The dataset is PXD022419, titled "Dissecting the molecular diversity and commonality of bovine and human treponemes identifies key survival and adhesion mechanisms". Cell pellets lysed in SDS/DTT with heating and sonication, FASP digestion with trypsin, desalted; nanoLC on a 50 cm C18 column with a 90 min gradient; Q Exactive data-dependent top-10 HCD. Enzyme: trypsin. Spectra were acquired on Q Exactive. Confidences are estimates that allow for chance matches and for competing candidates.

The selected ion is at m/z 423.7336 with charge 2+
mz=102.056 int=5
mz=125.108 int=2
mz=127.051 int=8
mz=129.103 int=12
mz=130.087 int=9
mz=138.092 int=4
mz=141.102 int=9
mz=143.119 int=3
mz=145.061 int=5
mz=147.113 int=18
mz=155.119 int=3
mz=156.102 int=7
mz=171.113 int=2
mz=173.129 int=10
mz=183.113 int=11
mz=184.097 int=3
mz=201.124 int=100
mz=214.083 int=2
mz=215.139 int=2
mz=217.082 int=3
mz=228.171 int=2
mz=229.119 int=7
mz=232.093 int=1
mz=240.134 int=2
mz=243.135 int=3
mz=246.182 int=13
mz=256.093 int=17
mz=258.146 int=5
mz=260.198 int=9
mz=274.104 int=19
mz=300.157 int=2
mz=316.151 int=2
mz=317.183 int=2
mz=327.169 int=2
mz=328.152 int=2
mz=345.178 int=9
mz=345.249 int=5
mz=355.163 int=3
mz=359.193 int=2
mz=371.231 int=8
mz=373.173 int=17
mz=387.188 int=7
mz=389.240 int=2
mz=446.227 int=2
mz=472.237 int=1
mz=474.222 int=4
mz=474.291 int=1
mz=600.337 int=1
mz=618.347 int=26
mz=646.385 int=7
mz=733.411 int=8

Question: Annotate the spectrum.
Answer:
- 102.06: immonium E
- 127.05: internal-GS-H2O
- 129.10: y1-H2O
- 130.09: y1-NH3
- 143.12: internal-LG-CO
- 145.06: internal-GS
- 147.11: y1
- 171.11: internal-LG
- 201.12: a2
- 217.08: internal-SE
- 228.17: y2-H2O
- 229.12: b2
- 246.18: y2
- 256.09: internal-GSE-H2O
- 258.15: a3
- 274.10: internal-GSE
- 316.15: internal-SEV
- 345.18: a4
- 345.25: y3
- 355.16: b4-H2O
- 373.17: b4
- 387.19: internal-LGSE
- 474.29: y4
- 600.34: y6-H2O
- 618.35: y6

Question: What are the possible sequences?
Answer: DLGSEVVK
Posterior probability: 0.99
Could also be: none

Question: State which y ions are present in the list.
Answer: y1, y2, y3, y4 and y6.

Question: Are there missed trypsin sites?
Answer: Zero.

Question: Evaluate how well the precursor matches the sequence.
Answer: Calculated m/z 423.7320 implies an error of +3.8 ppm.

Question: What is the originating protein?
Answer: Acetyl-CoA C-acetyltransferase (atoB, A0A0B7GYD1, Treponema phagedenis), residues 30 to 37.